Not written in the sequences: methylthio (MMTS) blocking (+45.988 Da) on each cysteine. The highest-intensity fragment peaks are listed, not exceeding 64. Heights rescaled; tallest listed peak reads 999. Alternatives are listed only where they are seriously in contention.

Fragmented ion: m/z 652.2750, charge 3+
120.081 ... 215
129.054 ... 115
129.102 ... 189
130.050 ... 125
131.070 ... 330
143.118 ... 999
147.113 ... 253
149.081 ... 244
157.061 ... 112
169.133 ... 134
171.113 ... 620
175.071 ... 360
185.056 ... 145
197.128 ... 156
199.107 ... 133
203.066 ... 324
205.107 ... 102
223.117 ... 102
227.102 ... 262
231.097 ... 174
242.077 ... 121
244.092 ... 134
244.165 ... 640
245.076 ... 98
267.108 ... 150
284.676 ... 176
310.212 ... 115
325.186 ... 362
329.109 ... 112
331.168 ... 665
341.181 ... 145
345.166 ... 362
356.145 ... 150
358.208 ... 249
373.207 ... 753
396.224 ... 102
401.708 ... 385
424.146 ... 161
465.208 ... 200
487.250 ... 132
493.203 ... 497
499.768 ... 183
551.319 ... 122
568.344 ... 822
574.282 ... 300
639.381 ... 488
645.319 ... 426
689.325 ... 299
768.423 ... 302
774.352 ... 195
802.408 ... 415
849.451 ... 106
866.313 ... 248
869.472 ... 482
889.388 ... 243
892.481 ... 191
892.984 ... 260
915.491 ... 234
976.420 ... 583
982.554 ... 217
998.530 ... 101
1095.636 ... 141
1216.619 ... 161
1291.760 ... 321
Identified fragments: 147.113 y1 +K, 373.207 y3 +PE, 487.250 y4 +N, 574.282 y5 +S, 645.319 y6 +A, 889.388 y8 +DE, 976.420 y9 +S, 203.066 b2 +DS, 866.313 b8, 129.102 y1-H2O, 185.056 b2-H2O, 242.077 b3-H2O, 329.109 b4-H2O, 175.071 a2, 120.081 imm. F
Candidate: DSGSFENELSDEASNPEK [very high, 99%]
Formula: C79H119N21O37; Calculated monoisotopic mass: 1953.8076 Da; Precursor mass error: -2.3 ppm; Share of listed intensity explained: 25%; Cleavages seen: 9 of 17; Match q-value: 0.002; Protein match: NADPH-protochlorophyllide oxidoreductase (AXG93_3825s1070, A0A176W842); Position in protein: 370-387; Species: Marchantia polymorpha; Observed mass: 1953.803 Da; Order not shown by the fragments: D1-S2, G3-E8, D11-E12, P16-E17
Looks chimeric with: VAPEEHPVLLTEAPLNPK (3+), giving 171.113 b2, 244.165 y2, 358.208 y3, 568.344 y5, 639.381 y6, 768.423 y7, 869.472 y8, 982.554 y9, 1095.636 y10, 1291.760 y12

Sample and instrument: The sample derives from Marchantia polymorpha. Digestion of the proteins employed trypsin. Recorded with HCD fragmentation (instrument: Orbitrap Exploris 480).